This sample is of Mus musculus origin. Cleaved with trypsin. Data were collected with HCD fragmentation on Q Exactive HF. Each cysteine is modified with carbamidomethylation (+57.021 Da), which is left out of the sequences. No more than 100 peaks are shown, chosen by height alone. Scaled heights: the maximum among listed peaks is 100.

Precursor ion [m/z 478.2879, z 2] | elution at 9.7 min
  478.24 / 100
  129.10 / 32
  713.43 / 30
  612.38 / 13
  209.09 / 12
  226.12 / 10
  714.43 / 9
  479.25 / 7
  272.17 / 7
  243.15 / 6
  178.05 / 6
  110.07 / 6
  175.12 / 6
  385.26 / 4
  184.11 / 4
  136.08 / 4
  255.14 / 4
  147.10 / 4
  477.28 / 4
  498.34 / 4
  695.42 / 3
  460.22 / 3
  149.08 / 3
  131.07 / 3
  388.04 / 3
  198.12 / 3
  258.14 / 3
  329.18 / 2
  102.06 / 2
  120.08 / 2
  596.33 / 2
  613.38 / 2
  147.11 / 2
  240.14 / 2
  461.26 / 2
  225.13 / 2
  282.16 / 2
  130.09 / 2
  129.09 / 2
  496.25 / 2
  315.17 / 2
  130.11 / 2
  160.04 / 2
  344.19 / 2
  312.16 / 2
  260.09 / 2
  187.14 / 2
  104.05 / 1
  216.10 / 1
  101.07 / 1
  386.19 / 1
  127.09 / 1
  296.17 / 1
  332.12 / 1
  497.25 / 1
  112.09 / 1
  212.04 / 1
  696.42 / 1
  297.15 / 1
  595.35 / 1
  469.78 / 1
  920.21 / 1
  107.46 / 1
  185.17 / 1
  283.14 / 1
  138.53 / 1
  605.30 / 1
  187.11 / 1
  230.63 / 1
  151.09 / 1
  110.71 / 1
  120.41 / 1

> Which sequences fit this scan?
NKTNILPR
Reliability: confident, 99%
Alternative assignments: none close

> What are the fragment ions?
112.09 (imm R-NH3); 175.12 (y1); 216.10 (internal-TN); 225.13 (b2-H2O); 226.12 (b2-NH3); 243.15 (b2); 255.14 (y2-NH3); 272.17 (y2); 329.18 (internal-TNI); 344.19 (b3); 385.26 (y3); 469.78 (precursor-NH3²⁺); 498.34 (y4); 612.38 (y5); 613.38 (y5 13C); 695.42 (y6-H2O); 696.42 (y6-H2O 13C); 713.43 (y6); 714.43 (y6 13C)

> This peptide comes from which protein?
Trafficking protein particle complex subunit 10 (Trappc10, Q3TLI0), residues 136 to 143.

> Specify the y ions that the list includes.
y1, y2, y3, y4, y5 and y6.